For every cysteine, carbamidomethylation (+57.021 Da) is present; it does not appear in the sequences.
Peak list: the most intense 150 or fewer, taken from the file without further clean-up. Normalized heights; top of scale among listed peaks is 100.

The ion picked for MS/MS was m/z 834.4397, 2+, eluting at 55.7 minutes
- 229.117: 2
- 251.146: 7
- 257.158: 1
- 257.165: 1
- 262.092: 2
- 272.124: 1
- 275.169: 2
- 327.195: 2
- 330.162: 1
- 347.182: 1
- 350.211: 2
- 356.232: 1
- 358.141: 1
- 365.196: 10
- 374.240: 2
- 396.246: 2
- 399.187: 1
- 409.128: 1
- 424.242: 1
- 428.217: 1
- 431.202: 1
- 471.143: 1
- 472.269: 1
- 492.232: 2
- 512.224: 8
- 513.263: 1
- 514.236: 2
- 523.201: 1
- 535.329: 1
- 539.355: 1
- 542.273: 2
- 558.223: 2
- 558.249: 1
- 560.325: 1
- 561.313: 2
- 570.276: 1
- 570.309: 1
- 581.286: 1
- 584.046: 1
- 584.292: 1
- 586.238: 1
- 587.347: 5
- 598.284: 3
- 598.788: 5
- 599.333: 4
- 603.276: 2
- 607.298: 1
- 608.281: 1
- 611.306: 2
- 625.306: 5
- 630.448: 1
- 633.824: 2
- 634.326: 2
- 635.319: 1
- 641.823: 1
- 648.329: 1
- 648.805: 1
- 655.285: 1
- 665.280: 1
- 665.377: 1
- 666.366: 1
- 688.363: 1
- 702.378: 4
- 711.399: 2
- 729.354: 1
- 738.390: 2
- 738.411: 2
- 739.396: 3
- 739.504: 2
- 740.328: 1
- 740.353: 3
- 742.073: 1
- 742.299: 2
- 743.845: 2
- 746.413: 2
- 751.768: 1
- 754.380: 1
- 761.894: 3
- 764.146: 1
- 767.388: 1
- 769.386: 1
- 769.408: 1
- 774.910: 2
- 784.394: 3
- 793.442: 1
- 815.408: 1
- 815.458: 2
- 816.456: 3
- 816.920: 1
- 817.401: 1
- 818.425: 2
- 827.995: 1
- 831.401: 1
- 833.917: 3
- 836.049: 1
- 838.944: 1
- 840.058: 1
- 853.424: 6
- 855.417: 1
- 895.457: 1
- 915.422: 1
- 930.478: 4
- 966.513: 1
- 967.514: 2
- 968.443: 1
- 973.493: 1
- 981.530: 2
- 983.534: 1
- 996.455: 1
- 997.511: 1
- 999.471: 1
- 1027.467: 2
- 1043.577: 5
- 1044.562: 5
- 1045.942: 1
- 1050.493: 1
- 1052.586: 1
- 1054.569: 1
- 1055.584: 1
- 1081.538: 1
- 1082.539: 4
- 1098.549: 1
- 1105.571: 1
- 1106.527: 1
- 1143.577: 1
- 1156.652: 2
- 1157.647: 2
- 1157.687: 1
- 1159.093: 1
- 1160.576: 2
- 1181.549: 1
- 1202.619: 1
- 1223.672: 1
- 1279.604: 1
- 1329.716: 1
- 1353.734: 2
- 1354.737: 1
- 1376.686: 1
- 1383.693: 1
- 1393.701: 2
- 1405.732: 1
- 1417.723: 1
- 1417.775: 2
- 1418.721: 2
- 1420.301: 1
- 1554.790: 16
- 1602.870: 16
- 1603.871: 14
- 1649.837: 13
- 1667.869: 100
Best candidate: LHNM(+15.99)IIDLDNVVQK, probability 99%
Mods: oxidation on M4; Formula: C72H122N20O23S; Precursor mass error: -3.8 ppm; Source protein: MICOS complex subunit MIC60 (IMMT, F1MXX0); Location: 320-333; Protein's organism: Bos taurus; Neutral mass: 1666.865 Da
Peak annotations:
* 251.146 = b2
* 257.158 = y2-18
* 275.169 = y2
* 347.182 = b3-18
* 365.196 = b3
* 374.240 = y3
* 512.224 = b4
* 561.313 = b5-64
* 570.309 = y5-17
* 587.347 = y5
* 598.284 = b10^2
* 607.298 = b5-18
* 608.281 = b5-17
* 625.306 = b5
* 688.363 = b12-18^2
* 702.378 = y6
* 738.390 = b6
* 769.386 = y13-17^2
* 815.458 = y7
* 853.424 = b7
* 930.478 = y8
* 966.513 = b8
* 1043.577 = y9
* 1081.538 = b9
* 1156.652 = y10
* 1157.647 = y10 iso1
* 1353.734 = y12-64
* 1354.737 = y12-64 iso1
* 1376.686 = b12-17
* 1393.701 = b12
* 1417.723 = y12
* 1418.721 = y12 iso1
* 1554.790 = y13
* 1667.869 = parent

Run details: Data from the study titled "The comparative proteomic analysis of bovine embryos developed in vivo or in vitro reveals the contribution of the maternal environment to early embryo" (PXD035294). The biological material was derived from Bos taurus. Experimental condition: material: pool of 4 embryos; time: 8-12 cell stage. Peptides were generated by digestion with trypsin. Spectra were acquired on timsTOF.